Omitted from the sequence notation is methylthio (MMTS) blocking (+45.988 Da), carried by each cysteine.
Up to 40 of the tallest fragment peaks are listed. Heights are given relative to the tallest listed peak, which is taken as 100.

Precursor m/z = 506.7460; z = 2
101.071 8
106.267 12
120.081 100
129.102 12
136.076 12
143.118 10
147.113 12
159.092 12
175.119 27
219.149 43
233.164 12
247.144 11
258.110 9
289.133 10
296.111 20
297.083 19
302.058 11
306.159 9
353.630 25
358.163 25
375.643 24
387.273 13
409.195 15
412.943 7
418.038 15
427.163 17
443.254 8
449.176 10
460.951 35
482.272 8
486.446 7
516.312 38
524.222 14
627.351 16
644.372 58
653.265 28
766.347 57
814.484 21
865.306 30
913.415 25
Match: VFIEDLCK
Conf.: very high
Molecular formula: C45H73N9O13S2; Theoretical neutral mass: 1011.4769 Da; Intensity explained: 43%; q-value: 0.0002; Protein: Argininosuccinate synthase (ass1, A0AAD8FU30); Location: 60-67; Measured neutral mass: 1011.477 Da; Order taken from the database: none
What each peak is: 120.081 Imm-F | 129.102 y1-18 | 147.113 y1 | 219.149 a2 | 247.144 b2 | 296.111 y2 | 358.163 internal-IED | 409.195 y3 | 524.222 y4 | 653.265 y5 | 766.347 y6 | 913.415 y7

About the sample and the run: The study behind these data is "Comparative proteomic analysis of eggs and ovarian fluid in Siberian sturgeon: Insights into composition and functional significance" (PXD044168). Material from Acipenser baerii was analysed. Protease used: trypsin. Tandem mass spectra were obtained on Orbitrap Exploris 480.